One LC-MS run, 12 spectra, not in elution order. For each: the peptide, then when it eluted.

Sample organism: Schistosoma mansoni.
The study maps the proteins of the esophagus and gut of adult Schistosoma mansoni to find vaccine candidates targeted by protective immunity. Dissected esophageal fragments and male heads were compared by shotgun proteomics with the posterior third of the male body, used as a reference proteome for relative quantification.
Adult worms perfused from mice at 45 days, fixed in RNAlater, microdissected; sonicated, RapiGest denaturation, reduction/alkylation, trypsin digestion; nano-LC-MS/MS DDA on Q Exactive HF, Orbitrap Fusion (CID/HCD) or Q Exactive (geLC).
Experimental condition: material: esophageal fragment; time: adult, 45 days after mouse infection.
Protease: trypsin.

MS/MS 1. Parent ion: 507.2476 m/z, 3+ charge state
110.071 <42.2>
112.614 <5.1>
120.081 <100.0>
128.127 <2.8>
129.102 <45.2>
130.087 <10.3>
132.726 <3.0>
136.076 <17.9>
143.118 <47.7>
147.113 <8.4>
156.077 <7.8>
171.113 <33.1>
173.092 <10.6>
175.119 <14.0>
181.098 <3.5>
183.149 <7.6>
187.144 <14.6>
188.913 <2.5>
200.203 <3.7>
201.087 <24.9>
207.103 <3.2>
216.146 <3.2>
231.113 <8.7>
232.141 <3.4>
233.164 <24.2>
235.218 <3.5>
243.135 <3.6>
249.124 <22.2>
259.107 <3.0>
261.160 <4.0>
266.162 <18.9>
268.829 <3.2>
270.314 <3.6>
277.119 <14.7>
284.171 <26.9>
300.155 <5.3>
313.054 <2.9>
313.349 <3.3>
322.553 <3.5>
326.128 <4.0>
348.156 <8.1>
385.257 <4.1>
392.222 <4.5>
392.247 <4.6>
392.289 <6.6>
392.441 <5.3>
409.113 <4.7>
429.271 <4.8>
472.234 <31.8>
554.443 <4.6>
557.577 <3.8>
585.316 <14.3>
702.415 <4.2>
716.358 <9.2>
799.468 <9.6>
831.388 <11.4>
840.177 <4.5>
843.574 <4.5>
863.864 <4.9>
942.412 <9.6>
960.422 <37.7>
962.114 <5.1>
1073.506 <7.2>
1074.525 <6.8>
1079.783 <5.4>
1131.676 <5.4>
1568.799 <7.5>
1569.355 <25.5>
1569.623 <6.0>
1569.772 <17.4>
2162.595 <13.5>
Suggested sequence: VAEFIEDMIGMHK
Match confidence: confident, 99%
Could also be: none found
Interpreted peaks: 110.071 imm. H; 120.081 imm. F; 129.102 y1-H2O; 130.087 y1-NH3; 143.118 a2; 147.113 y1; 171.113 b2; 173.092 internal AE-CO; 201.087 internal AE; 233.164 internal FI-CO; 243.135 internal IE; 249.124 internal EF-CO; 259.107 internal EF-H2O; 261.160 internal FI; 266.162 y2-H2O; 277.119 internal EF; 284.171 y2; 300.155 b3; 326.128 internal GMH; 348.156 internal AEF; 472.234 y4; 585.316 y5; 716.358 y6; 831.388 y7; 942.412 y8-H2O; 960.422 y8; 1073.506 y9
Recorded at 63.2 min

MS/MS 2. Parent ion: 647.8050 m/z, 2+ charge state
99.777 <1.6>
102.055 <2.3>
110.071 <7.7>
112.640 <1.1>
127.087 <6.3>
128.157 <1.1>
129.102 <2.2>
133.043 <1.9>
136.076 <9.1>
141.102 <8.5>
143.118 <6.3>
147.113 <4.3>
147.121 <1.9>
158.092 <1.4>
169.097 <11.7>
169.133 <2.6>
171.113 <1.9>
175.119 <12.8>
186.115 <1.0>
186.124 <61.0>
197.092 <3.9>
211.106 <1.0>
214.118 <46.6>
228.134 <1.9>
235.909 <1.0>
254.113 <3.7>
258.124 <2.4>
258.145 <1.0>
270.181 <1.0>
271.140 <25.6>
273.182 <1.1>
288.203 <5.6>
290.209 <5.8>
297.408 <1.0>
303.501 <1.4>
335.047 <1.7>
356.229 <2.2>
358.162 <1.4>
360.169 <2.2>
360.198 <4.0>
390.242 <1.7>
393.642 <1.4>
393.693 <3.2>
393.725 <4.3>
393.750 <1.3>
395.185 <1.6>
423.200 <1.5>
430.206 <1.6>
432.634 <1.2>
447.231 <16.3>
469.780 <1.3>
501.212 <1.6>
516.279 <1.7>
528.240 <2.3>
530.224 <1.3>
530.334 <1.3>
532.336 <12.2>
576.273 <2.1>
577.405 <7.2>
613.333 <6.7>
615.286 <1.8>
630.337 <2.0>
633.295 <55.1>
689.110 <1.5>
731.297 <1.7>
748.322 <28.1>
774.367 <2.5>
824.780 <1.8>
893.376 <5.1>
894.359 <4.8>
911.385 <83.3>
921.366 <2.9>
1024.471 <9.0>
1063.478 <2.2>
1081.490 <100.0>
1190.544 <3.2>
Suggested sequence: NVGIYDGESGQR
Match confidence: confident, 99%
Could also be: none found
Interpreted peaks: 102.055 imm. E; 136.076 imm. Y; 143.118 internal GI-CO; 158.092 y1-NH3; 171.113 internal GI; 175.119 y1; 186.124 a2; 197.092 b2-NH3; 214.118 b2; 254.113 b3-NH3; 270.181 internal VGI; 271.140 b3; 360.198 y3; 430.206 y4-NH3; 447.231 y4; 576.273 y5; 615.286 y6-H2O; 633.295 y6; 731.297 y7-NH3; 748.322 y7; 893.376 y8-H2O; 894.359 y8-NH3; 911.385 y8; 1024.471 y9; 1063.478 y10-H2O; 1081.490 y10
Recorded at 31.0 min

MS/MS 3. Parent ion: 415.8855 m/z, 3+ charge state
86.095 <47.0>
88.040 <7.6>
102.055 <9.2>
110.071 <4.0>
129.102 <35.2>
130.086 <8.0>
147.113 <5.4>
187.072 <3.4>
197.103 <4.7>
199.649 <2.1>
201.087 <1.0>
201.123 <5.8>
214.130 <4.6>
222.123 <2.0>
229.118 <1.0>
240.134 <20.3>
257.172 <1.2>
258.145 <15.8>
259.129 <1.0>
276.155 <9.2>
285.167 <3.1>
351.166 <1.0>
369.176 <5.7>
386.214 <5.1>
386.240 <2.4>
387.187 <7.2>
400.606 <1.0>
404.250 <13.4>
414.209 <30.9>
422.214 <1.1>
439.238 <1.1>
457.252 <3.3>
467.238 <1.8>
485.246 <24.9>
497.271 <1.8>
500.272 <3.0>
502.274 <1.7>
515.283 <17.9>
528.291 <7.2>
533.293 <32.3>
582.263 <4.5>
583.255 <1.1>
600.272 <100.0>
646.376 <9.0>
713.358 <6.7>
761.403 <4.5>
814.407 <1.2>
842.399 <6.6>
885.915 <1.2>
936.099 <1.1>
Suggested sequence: GRAEADIEKEK
Match confidence: confident, 99%
Could also be: none found
Interpreted peaks: 86.095 imm. L/I; 88.040 imm. D; 102.055 imm. E; 129.102 y1-H2O; 130.086 y1-NH3; 147.113 y1; 187.072 internal AD; 197.103 b2-NH3; 201.087 internal AE; 201.123 internal DI-CO; 214.130 b2; 229.118 internal DI; 257.172 a3; 258.145 y2-H2O; 259.129 y2-NH3; 276.155 y2; 285.167 b3; 369.176 internal EKE-H2O; 386.214 a4; 386.240 y3-H2O; 387.187 internal EKE; 404.250 y3; 414.209 b4; 457.252 a5; 467.238 b5-H2O; 485.246 b5; 500.272 internal IEKE; 515.283 y4-H2O; 533.293 y4; 582.263 b6-H2O; 600.272 b6; 646.376 y5; 713.358 b7; 761.403 y6; 814.407 a8; 842.399 b8
Recorded at 17.3 min

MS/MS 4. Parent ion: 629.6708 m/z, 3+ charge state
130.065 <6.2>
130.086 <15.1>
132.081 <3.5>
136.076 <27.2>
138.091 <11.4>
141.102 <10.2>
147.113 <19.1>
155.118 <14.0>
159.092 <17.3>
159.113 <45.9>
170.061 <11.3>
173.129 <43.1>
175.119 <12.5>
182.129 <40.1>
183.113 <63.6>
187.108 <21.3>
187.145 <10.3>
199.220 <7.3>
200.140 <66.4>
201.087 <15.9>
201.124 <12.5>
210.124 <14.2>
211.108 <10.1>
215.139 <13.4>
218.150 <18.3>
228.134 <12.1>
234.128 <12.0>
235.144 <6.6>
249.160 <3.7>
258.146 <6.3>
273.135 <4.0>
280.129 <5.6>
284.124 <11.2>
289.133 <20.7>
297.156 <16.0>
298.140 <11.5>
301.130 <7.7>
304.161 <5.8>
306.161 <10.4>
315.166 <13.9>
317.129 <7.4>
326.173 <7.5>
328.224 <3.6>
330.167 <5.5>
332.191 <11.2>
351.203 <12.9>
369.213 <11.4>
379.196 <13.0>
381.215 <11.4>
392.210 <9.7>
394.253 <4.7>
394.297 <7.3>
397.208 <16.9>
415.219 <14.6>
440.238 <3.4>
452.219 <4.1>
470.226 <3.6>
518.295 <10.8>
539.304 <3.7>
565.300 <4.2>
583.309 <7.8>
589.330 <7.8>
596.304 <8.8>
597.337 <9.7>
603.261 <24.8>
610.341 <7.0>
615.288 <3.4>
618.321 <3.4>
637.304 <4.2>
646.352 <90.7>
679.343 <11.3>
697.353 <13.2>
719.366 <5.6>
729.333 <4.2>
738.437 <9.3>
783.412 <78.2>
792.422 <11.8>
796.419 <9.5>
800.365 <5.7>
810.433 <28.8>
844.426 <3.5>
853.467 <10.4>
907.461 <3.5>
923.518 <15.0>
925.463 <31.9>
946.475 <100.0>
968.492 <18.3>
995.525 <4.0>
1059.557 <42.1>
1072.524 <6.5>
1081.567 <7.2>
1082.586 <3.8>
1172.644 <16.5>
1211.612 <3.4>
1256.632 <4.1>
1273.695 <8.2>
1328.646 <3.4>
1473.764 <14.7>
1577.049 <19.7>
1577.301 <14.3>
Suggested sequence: QVSVAETLIYHGASVNAK
Match confidence: confident, 99%
Could also be: none found
Interpreted peaks: 130.086 y1-NH3; 136.076 imm. Y; 147.113 y1; 159.113 internal VS-CO; 187.108 internal VS; 187.145 internal TL-CO; 200.140 a2; 201.087 internal AE; 201.124 y2-NH3; 210.124 b2-H2O; 211.108 b2-NH3; 215.139 internal TL; 218.150 y2; 228.134 b2; 258.146 internal SVA; 273.135 internal YH-CO; 297.156 b3-H2O; 298.140 b3-NH3; 301.130 internal YH; 315.166 b3; 328.224 internal TLI; 332.191 y3; 392.210 y8 2+; 397.208 b4-NH3; 415.219 internal AETL; 518.295 y5; 589.330 y6; 596.304 b6-H2O; 646.352 y7; 697.353 b7-H2O; 783.412 y8; 810.433 b8-H2O; 923.518 b9-H2O; 946.475 y9; 1059.557 y10; 1172.644 y11; 1273.695 y12; 1473.764 y14
Recorded at 47.1 min

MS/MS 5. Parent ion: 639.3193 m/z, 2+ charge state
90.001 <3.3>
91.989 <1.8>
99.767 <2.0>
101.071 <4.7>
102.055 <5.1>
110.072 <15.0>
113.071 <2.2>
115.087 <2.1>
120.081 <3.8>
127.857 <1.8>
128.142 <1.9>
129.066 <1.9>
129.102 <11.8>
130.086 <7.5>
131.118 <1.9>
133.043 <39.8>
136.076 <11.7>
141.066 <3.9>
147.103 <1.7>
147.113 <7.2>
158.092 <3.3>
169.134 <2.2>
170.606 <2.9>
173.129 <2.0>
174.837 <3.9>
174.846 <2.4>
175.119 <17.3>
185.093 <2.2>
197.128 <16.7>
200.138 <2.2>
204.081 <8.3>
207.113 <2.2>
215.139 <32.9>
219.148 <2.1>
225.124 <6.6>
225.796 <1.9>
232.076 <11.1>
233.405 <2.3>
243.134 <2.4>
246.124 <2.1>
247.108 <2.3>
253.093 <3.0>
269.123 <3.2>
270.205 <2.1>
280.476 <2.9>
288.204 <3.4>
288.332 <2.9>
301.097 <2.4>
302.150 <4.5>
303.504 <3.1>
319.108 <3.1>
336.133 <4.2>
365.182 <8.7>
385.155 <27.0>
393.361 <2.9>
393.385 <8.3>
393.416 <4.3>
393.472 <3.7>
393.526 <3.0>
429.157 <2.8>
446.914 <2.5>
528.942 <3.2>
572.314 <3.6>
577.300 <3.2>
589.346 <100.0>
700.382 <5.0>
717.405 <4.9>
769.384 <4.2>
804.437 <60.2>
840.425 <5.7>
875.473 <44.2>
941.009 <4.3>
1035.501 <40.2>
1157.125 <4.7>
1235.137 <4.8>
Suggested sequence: ELC(cam)ASQPGFIR
Match confidence: confident, 99%
Could also be: none found
Interpreted peaks: 101.071 imm. Q; 102.055 a1; 120.081 imm. F; 133.043 imm. C(cam); 158.092 y1-NH3; 175.119 y1; 204.081 internal C(cam)A-CO; 215.139 a2; 225.124 b2-H2O; 232.076 internal C(cam)A; 243.134 b2; 288.204 y2; 301.097 internal C(cam)AS-H2O; 302.150 internal PGF; 319.108 internal C(cam)AS; 385.155 b3-H2O; 572.314 y5-NH3; 589.346 y5; 700.382 y6-NH3; 717.405 y6; 804.437 y7; 875.473 y8; 1035.501 y9
Recorded at 42.2 min

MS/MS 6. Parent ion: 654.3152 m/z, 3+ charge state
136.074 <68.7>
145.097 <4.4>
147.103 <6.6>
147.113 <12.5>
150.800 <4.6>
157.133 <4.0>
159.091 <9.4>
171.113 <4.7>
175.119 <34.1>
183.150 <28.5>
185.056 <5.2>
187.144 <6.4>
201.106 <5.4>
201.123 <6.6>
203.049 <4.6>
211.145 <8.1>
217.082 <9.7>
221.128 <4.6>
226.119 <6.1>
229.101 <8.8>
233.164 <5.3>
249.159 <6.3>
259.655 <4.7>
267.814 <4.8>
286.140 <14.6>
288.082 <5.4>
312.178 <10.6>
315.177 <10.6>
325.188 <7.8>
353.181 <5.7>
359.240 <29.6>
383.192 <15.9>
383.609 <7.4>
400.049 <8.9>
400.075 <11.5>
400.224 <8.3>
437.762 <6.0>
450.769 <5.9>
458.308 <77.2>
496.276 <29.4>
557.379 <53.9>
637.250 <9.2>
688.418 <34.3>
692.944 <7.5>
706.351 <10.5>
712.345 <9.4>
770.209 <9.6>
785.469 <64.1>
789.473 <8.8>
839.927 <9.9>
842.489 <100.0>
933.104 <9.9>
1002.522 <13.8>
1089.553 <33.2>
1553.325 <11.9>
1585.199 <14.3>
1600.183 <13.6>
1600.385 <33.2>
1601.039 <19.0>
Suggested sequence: LGDPITDC(cam)SC(cam)GPMVVALR
Match confidence: confident, 99%
Could also be: none found
Interpreted peaks: 171.113 b2; 175.119 y1; 183.150 internal PI-CO; 201.106 internal PM-CO; 211.145 internal PI; 217.082 internal TD; 229.101 internal PM; 286.140 b3; 359.240 y3; 383.192 b4; 458.308 y4; 496.276 b5; 557.379 y5; 688.418 y6; 712.345 b7; 785.469 y7; 842.489 y8; 1002.522 y9; 1089.553 y10
Recorded at 60.8 min

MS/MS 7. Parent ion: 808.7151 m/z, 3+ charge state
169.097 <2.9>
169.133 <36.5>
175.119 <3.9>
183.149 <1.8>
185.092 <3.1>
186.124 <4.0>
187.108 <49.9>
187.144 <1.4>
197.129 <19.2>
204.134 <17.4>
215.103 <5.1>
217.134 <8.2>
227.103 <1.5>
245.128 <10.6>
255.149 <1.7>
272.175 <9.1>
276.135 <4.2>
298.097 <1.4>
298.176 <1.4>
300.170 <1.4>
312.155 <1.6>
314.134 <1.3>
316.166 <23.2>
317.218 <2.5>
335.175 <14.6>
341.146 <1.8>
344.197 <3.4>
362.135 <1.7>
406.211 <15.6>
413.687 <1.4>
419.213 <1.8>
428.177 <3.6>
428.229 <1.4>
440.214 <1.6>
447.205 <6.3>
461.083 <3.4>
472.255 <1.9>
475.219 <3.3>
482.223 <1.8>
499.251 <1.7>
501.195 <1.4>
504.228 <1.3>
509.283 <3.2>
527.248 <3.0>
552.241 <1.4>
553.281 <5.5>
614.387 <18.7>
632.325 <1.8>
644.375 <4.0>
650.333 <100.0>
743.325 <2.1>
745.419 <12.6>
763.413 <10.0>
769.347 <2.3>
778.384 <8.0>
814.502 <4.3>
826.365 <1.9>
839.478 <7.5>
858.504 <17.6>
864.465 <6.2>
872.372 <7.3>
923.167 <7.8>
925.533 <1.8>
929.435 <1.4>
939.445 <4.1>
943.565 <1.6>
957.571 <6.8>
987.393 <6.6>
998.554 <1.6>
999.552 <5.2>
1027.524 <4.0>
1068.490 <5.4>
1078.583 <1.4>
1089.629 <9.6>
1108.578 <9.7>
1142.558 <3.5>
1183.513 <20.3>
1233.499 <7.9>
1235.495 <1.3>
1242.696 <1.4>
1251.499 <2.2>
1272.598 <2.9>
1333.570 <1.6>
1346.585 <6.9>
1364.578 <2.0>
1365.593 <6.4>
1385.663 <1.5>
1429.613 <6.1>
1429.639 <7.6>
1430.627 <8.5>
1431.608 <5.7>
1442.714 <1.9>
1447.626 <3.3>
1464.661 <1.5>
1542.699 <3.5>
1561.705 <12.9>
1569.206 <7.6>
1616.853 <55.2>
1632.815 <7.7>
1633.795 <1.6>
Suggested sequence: DVPVFQC(cam)HGLEDYTIPFAMGK
Match confidence: confident, 99%
Could also be: none found
Interpreted peaks: 186.124 y2-H2O; 187.108 a2; 204.134 y2; 215.103 b2; 312.155 b3; 316.166 internal PFA; 335.175 y3; 344.197 internal PVF; 406.211 y4; 447.205 internal PFAM; 472.255 internal PVFQ; 504.228 internal PFAMG; 553.281 y5; 650.333 y6; 763.413 y7; 769.347 internal PVFQC(cam)H; 864.465 y8; 1027.524 y9; 1142.558 y10
Recorded at 70.6 min

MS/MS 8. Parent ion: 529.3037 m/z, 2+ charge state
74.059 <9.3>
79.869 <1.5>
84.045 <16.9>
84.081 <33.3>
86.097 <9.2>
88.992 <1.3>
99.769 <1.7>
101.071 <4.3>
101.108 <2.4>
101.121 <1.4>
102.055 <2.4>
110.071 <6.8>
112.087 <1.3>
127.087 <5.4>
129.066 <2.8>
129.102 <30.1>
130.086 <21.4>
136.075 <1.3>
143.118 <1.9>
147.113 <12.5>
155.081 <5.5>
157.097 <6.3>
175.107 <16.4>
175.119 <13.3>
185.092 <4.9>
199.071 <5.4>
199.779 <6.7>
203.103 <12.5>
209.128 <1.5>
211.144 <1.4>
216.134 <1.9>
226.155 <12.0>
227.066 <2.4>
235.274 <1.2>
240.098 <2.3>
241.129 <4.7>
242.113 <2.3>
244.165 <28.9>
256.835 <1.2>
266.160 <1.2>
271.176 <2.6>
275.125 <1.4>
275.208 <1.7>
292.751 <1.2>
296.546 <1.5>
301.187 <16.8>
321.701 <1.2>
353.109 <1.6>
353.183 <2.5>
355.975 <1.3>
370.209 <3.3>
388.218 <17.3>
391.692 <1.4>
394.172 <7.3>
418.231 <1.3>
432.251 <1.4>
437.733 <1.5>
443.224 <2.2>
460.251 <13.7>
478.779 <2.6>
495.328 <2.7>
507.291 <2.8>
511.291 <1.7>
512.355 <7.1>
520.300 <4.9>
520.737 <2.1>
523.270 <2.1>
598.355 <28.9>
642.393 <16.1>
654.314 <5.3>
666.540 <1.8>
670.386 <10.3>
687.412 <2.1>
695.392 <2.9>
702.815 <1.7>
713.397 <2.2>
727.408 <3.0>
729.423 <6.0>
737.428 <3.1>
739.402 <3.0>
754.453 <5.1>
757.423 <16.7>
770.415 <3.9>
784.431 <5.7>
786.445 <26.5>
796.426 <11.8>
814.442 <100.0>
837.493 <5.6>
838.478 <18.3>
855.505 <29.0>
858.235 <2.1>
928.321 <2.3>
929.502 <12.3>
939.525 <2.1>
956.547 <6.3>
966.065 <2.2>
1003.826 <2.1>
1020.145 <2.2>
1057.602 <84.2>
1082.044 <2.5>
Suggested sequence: TTTRPLSGPK
Match confidence: confident, 99%
Could also be: none found
Interpreted peaks: 74.059 a1; 84.081 imm. K-NH3; 86.097 imm. L/I; 101.108 imm. K; 112.087 imm. R-NH3; 127.087 internal GP-CO; 129.102 y1-H2O; 130.086 y1-NH3; 147.113 y1; 155.081 internal GP; 175.107 a2; 185.092 b2-H2O; 203.103 b2; 211.144 internal PL; 226.155 y2-H2O; 242.113 internal SGP; 244.165 y2; 301.187 y3; 370.209 y4-H2O; 388.218 y4; 443.224 b4-NH3; 460.251 b4; 478.779 y9 2+; 520.300 p-H2O 2+; 598.355 y6; 642.393 a6; 670.386 b6; 729.423 a7; 737.428 y7-NH3; 739.402 b7-H2O; 754.453 y7; 757.423 b7; 786.445 a8; 796.426 b8-H2O; 814.442 b8; 837.493 y8-H2O; 838.478 y8-NH3; 855.505 y8; 939.525 y9-NH3; 956.547 y9; 1057.602 p
Recorded at 18.2 min

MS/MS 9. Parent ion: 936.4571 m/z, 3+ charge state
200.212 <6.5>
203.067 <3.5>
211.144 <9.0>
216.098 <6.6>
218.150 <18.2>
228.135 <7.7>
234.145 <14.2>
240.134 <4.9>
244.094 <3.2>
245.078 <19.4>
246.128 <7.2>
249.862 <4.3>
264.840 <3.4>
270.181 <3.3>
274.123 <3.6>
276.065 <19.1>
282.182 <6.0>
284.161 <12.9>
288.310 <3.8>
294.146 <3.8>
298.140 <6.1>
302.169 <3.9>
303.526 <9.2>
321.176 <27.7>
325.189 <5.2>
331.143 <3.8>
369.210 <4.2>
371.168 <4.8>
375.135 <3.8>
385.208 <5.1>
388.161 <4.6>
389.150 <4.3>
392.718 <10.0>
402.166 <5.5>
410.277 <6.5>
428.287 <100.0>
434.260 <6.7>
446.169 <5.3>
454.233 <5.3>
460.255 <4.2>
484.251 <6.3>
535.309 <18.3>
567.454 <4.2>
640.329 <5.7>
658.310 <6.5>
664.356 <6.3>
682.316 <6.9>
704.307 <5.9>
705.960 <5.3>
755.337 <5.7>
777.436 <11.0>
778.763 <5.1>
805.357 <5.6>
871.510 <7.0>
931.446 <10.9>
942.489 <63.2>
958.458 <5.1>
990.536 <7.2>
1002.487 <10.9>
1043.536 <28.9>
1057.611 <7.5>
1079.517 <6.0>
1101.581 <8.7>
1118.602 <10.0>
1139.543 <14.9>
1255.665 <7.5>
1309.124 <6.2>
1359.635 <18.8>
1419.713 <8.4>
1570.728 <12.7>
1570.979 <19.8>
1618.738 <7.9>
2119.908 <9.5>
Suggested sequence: LGVDC(cam)LNVGTNDMYHQNVLETLSSK
Match confidence: probable, 90%
Could also be: none found
Interpreted peaks: 234.145 y2; 270.181 b3; 321.176 y3; 385.208 b4; 434.260 y4; 535.309 y5; 664.356 y6; 755.337 b7-NH3; 777.436 y7; 931.446 y16-H2O 2+; 990.536 y9; 1101.581 y10-NH3; 1118.602 y10; 1255.665 y11
Apparently also in the isolation window: TSIPLGC(cam)FEGNQDKSDSVC(cam)LGIPLAK [z=3] - 218.150 y2; 302.169 b3; 428.287 y4; 871.510 y8; 1057.611 y10
Recorded at 62.5 min

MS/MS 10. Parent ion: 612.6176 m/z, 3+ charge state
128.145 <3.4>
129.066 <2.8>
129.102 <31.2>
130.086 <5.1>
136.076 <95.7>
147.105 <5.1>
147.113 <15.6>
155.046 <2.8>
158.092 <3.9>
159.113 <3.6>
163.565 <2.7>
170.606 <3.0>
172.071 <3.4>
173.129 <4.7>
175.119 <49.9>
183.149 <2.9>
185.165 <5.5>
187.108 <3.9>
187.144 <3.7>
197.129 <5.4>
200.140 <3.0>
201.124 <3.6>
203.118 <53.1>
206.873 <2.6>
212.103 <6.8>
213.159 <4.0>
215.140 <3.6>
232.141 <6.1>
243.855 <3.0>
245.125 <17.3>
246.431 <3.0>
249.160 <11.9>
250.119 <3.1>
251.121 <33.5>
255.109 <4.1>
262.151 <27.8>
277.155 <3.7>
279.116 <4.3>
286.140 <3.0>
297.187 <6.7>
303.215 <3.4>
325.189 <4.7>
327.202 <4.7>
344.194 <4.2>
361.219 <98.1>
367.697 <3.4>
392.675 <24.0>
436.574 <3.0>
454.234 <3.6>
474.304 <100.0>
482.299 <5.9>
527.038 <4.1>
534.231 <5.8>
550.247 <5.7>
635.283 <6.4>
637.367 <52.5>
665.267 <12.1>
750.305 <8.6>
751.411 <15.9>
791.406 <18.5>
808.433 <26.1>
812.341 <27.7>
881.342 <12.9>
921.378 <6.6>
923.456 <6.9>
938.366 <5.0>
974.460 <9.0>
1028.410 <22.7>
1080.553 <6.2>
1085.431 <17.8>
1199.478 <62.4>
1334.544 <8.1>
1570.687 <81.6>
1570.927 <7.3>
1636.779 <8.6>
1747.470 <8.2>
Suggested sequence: FMDRFDTDGNYLVSR
Match confidence: confident, 99%
Could also be: none found
Interpreted peaks: 136.076 imm. Y; 158.092 y1-NH3; 159.113 internal VS-CO; 172.071 internal GN; 175.119 y1; 185.165 internal LV-CO; 187.108 internal VS; 213.159 internal LV; 245.125 y2-NH3; 249.160 internal YL-CO; 251.121 a2; 262.151 y2; 277.155 internal YL; 279.116 b2; 344.194 y3-NH3; 361.219 y3; 367.697 y6-NH3 2+; 474.304 y4; 534.231 internal DRFD; 550.247 b4; 637.367 y5; 751.411 y6; 791.406 y7-NH3; 808.433 y7; 812.341 b6; 923.456 y8; 1028.410 b8; 1085.431 b9; 1199.478 b10
Recorded at 53.1 min

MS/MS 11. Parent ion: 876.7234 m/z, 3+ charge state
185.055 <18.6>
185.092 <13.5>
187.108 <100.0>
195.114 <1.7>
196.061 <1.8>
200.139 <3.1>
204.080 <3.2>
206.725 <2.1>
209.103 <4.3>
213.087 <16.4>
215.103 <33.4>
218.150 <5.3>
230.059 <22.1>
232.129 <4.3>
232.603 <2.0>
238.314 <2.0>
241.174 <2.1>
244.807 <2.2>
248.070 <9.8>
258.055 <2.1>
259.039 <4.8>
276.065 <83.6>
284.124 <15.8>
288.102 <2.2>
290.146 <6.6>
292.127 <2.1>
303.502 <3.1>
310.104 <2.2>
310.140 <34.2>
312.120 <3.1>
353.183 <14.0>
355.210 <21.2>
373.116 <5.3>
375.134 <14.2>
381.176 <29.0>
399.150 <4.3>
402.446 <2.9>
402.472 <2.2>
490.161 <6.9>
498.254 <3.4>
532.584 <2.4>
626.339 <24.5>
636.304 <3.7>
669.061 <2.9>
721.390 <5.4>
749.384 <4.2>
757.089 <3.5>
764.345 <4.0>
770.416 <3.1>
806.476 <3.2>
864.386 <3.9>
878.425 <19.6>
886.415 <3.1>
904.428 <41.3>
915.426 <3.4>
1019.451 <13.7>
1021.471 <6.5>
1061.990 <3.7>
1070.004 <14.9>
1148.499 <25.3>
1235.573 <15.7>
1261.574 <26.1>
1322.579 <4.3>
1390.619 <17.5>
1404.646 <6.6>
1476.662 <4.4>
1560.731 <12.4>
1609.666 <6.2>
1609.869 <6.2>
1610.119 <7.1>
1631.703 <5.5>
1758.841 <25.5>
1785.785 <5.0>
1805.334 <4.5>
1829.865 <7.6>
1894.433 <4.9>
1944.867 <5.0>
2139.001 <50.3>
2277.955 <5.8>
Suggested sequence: DVC(cam)DPPDAPTGLEIEDYDRDHAK
Match confidence: confident, 99%
Could also be: none found
Interpreted peaks: 185.092 internal DP-CO; 187.108 a2; 195.114 internal PP; 200.139 y2-H2O; 209.103 internal HA; 213.087 internal DP; 215.103 b2; 218.150 y2; 248.070 internal C(cam)D-CO; 276.065 internal C(cam)D; 284.124 internal PDA; 310.140 internal DPP; 355.210 y3; 373.116 internal C(cam)DP; 375.134 b3; 381.176 internal PPDA; 490.161 b4; 498.254 internal PTGLE; 626.339 y5; 886.415 y7-H2O; 904.428 y7; 915.426 y16 2+; 1019.451 y8; 1021.471 y18 2+; 1070.004 y19 2+; 1148.499 y9; 1261.574 y10; 1390.619 y11; 1560.731 y13; 1758.841 y15; 1829.865 y16; 2139.001 y19
Recorded at 45.9 min

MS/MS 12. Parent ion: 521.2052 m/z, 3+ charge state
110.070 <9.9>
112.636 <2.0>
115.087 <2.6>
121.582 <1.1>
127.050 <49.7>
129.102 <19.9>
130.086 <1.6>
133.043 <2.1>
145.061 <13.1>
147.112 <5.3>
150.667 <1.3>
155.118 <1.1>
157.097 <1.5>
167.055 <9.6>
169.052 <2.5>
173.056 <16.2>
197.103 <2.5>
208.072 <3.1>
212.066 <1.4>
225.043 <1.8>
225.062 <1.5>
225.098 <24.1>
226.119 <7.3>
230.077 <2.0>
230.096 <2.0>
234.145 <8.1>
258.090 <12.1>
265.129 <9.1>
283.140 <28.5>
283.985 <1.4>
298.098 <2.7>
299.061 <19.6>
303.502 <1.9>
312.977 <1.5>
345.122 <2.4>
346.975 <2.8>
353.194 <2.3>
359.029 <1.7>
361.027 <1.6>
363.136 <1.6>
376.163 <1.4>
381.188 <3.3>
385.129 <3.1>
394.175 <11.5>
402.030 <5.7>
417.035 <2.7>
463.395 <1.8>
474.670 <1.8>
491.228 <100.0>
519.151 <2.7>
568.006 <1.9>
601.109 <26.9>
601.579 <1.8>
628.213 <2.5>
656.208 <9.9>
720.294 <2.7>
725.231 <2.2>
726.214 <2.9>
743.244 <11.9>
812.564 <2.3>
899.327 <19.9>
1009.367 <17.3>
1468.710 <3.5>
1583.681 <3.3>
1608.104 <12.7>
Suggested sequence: GDGVSHC(cam)ENDPC(cam)SK
Match confidence: confident, 99%
Could also be: none found
Interpreted peaks: 110.070 imm. H; 129.102 y1-H2O; 130.086 y1-NH3; 133.043 imm. C(cam); 145.061 a2; 147.112 y1; 173.056 b2; 212.066 b3-H2O; 230.077 b3; 234.145 y2; 345.122 internal PC(cam)S; 376.163 y3-H2O; 381.188 internal GVSH; 385.129 internal SHC(cam); 394.175 y3; 491.228 y4; 519.151 internal C(cam)END; 720.294 y6; 1009.367 y8
Recorded at 15.8 min